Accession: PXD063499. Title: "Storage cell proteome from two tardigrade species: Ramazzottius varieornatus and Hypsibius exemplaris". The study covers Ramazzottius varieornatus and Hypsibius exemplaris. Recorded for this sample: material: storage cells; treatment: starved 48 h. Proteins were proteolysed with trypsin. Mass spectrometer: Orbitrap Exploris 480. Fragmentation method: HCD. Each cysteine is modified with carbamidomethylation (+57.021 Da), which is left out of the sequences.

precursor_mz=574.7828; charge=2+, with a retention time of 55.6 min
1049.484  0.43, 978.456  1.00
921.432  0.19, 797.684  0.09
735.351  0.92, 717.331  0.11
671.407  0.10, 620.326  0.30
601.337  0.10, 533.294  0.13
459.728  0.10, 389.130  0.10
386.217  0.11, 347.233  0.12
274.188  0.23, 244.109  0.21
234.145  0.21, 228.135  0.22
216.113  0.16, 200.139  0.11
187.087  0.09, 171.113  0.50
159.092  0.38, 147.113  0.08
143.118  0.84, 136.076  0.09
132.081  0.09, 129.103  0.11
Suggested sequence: VAGWDSGEISK
P(correct): 99%
Mods: none
Molecular formula: C50H77N13O18
Intensity explained: 84%
Backbone bonds with an ion: 9 of 10
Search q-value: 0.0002
Protein: UDP-glucuronosyltransferase (RvY_16276-1, A0A1D1VXV6)
Species: Ramazzottius varieornatus
Order not shown by the fragments: G7-E8
Fragment ions:
129.103 → y1-H2O
143.118 → a2
147.113 → y1
159.092 → imm(W)
171.113 → b2
200.139 → a3
216.113 → int. GW-CO
228.135 → b3
234.145 → y2
244.109 → int. GW
347.233 → y3
389.130 → int. DSGE
533.294 → y5
620.326 → y6
735.351 → y7
921.432 → y8
978.456 → y9
1049.484 → y10